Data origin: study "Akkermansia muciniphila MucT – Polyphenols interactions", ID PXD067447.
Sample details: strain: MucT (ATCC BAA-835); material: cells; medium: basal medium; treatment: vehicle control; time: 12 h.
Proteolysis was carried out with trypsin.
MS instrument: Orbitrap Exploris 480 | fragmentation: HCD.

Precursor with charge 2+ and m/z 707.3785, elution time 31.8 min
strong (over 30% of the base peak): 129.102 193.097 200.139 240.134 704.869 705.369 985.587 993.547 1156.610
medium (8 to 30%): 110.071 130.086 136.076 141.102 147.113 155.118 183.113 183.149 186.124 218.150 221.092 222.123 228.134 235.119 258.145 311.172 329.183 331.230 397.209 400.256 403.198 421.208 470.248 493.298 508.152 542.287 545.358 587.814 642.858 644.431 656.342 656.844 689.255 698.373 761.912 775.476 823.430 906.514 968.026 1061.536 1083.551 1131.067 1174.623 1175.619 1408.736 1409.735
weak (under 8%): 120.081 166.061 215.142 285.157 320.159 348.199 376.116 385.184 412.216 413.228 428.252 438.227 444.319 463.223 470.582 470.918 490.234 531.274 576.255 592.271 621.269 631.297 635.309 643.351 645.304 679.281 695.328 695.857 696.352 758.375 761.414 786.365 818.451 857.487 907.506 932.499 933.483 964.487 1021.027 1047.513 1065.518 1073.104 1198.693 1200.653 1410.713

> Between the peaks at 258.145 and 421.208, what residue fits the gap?
The match is tyrosine (Y): gap 163.063, residue mass 163.063.

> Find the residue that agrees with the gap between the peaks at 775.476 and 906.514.
Spacing 131.038 -> methionine (M), residue mass 131.040.

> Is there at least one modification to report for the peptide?
No.

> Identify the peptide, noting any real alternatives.
EKYSMMVTLLAK
ID confidence: near certain

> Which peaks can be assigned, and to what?
129.102 (y1-H2O) | 130.086 (y1-NH3) | 136.076 (imm. Y) | 147.113 (y1) | 200.139 (y2-H2O) | 218.150 (y2) | 240.134 (b2-H2O) | 258.145 (b2) | 331.230 (y3) | 403.198 (b3-H2O) | 421.208 (b3) | 444.319 (y4) | 490.234 (b4-H2O) | 545.358 (y5) | 621.269 (b5-H2O) | 642.858 (y11^2) | 644.431 (y6) | 698.373 (precursor-H2O^2) | 775.476 (y7) | 906.514 (y8) | 993.547 (y9) | 1065.518 (b9-H2O) | 1156.610 (y10)